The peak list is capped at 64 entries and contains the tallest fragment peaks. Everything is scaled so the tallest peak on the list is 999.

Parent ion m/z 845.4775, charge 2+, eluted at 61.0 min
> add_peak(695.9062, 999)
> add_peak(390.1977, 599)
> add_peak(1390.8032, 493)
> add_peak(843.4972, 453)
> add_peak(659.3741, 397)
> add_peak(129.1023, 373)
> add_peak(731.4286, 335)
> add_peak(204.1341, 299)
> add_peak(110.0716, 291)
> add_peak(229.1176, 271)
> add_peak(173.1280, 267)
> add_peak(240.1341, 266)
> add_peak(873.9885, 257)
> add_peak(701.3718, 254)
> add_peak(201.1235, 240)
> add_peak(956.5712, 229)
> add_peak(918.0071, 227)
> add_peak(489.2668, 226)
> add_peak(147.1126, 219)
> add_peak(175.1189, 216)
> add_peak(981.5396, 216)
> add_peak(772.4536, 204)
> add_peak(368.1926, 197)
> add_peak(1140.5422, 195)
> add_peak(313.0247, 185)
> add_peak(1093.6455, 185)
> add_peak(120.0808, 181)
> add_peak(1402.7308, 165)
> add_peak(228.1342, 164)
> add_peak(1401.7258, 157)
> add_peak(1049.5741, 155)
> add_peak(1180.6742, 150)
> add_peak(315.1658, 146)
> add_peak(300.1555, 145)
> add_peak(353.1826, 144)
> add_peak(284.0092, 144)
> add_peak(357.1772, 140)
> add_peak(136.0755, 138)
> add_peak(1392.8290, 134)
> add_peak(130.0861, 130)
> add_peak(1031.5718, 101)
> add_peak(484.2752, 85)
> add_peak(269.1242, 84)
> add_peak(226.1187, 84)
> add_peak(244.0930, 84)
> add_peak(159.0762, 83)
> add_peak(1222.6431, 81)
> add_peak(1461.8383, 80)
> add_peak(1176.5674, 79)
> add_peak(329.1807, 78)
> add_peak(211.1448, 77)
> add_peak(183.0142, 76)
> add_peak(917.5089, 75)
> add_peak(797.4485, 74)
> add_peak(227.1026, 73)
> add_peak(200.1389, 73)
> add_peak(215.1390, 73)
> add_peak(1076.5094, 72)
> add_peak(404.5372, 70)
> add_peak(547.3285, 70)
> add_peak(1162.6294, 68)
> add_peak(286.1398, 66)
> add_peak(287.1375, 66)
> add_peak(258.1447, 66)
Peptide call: DLAPLSHLALGLVGEGK
Chance of being right: 0.99
Other possibilities: n/a
Modifications: none
Elemental formula: C76H128N20O23
Mass error: -3.4 ppm
Intensity explained: 57%
Backbone bonds with an ion: 12 of 16
Protein: Histidine ammonia-lyase (HAL, P42357)
Protein's organism: Homo sapiens
Measured neutral mass: 1688.940 Da
Order not shown by the fragments: D1-L2, P4-L5, G11-L12, G14-E15
Fragment matches:
147.1126,y1
204.1341,y2
390.1977,y4
489.2668,y5
659.3741,y7
772.4536,y8
843.4972,y9
956.5712,y10
1093.6455,y11
547.3285,y11(2+)
1180.6742,y12
1390.8032,y14
695.9062,y14(2+)
1461.8383,y15
731.4286,y15(2+)
229.1176,b2
300.1555,b3
1031.5718,b10
129.1023,y1-H2O
130.0861,y1-NH3
315.1658,y3-H2O
201.1235,a2
211.1448,int. PL
244.0930,int. GEG
286.1398,int. VGE
110.0716,immonium H

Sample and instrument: Sample: Homo sapiens. Tandem mass spectra were obtained by HCD.